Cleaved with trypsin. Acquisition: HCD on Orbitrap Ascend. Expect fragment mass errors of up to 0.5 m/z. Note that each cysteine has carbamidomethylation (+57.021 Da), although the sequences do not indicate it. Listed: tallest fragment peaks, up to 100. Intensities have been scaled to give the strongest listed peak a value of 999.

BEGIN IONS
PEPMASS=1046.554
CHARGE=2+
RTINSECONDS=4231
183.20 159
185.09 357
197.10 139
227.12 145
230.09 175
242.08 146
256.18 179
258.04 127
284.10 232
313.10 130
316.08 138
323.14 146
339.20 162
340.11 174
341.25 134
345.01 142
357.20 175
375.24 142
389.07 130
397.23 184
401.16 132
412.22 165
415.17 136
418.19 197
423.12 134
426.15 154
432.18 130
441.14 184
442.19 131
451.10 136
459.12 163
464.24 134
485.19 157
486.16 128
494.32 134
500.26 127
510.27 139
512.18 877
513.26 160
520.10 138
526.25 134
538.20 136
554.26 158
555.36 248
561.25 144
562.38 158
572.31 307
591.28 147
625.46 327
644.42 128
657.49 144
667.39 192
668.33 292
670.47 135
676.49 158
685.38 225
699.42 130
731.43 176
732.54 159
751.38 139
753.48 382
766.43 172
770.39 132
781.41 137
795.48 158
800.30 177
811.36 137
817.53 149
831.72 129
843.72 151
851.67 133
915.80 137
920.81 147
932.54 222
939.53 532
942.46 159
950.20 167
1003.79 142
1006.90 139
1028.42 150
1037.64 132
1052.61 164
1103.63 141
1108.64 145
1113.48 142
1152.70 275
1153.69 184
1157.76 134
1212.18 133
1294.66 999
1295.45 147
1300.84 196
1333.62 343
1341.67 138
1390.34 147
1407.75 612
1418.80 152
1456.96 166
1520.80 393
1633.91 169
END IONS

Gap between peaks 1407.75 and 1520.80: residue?
The observed gap, 113.05, agrees with the residue mass of leucine or isoleucine (L/I), 113.08.

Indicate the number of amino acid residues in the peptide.
Number of residues: 17.

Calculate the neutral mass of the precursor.
The value is 2091.093 Da, the product of (m/z − 1.00728) and 2.

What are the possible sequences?
DNTQLLINQLWQLPTER(+10.01)
Conf.: 98%
Also possible: none in contention

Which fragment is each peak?
y1 185.09 | y3 415.17 | y4 512.18 | y5 625.46 | y6 753.48 | y7 939.53 | y8 1052.61 | y10 1294.66 | y11 1407.75 | y12 1520.80 | y13 1633.91 | y13^2 817.53 | b2 230.09 | b4 459.12 | b5 572.31 | b6 685.38 | y3-H2O 397.23 | y4-H2O 494.32 | b3-H2O 313.10 | b4-H2O 441.14 | b5-H2O 554.26 | b5-NH3 555.36 | b6-H2O 667.39 | b6-NH3 668.33 | b7-NH3 781.41 | a6 657.49 | a7 770.39 | precursor-H2O^2 1037.64 | y4 M+1 513.26

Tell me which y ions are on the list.
y1, y3, y4, y5, y6, y7, y8, y10, y11, y12 and y13.

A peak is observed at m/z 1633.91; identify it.
For m/z 1633.91, the assignment is y13: the last 13 residues (LLINQLWQLPTER), charge 1+.

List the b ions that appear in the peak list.
b2, b4, b5 and b6.

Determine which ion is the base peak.
m/z 1294.66 is assigned as y10, that is, the last 10 residues (NQLWQLPTER), charge 1+.